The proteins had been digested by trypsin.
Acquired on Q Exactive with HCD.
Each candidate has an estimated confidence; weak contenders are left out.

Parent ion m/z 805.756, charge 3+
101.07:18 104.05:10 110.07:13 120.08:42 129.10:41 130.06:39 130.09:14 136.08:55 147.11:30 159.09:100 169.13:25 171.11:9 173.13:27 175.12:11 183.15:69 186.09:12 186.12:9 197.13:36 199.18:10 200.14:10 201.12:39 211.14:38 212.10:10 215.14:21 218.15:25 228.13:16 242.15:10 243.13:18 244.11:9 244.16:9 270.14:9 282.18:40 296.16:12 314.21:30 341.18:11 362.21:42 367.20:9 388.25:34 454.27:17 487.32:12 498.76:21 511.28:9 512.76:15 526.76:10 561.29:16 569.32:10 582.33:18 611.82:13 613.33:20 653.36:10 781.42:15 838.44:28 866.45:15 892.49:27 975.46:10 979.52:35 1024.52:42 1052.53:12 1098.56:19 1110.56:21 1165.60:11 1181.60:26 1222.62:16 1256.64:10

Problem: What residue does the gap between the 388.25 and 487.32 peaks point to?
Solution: The gap amounts to 99.07; the matching residue is valine (V) at residue mass 99.07.

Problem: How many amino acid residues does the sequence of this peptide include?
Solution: A total of 24 residues.

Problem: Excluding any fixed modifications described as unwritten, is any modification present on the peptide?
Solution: Modifications to report: none.

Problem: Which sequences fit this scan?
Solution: APTAIQAQGWPIAMSGSNFVGIAK
Reliability: near certain, 99%

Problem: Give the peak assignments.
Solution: 101.07 is Imm-Q, 104.05 is Imm-M, 120.08 is Imm-F, 129.10 is y1-H2O+, 130.09 is y1-NH3+, 147.11 is y1+, 159.09 is Imm-W, 171.11 is internal GI, 183.15 is internal PI-CO, 186.09 is internal QG, 200.14 is y2-H2O+, 201.12 is y2-NH3+, 211.14 is internal PI, 218.15 is y2+, 242.15 is a3+, 244.11 is internal GW, 244.16 is y5++, 270.14 is b3+, 282.18 is internal PIA, 314.21 is y3-NH3+, 341.18 is b4+, 388.25 is y4+, 454.27 is b5+, 487.32 is y5+, 511.28 is internal PTAIQ, 582.33 is b6+, 653.36 is b7+, 781.42 is b8+, 838.44 is b9+, 892.49 is y9+, 979.52 is y10+, 1024.52 is b10+, 1110.56 is y11+, 1181.60 is y12+

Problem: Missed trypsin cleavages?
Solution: Count: 0.